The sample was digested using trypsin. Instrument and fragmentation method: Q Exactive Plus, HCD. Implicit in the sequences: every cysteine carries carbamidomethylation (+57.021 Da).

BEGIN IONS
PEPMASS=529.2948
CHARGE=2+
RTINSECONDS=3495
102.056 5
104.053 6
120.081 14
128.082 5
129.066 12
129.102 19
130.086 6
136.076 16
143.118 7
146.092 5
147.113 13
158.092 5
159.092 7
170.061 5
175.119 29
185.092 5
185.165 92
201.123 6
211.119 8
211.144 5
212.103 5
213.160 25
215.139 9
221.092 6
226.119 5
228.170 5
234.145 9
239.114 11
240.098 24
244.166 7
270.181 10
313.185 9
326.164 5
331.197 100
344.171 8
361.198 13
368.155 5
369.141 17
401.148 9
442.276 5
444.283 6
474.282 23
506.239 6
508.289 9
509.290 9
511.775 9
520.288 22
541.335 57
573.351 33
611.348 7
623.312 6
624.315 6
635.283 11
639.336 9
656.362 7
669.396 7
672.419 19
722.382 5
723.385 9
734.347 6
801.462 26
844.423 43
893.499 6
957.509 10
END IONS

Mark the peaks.
175.119: y1 +R, 361.198: y2 +W, 474.282: y3 +L, 573.351: y4 +V, 672.419: y5 +V, 801.462: y6 +E, 158.092: y1-NH3, 344.171: y2-NH3, 239.114: b2-H2O, 240.098: b2-NH3, 368.155: b3-H2O, 369.141: b3-NH3, 520.288: precursor-H2O^2+, 102.056: imm(E), 159.092: imm(W)

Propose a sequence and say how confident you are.
QQEVVLWR
P(correct): 99%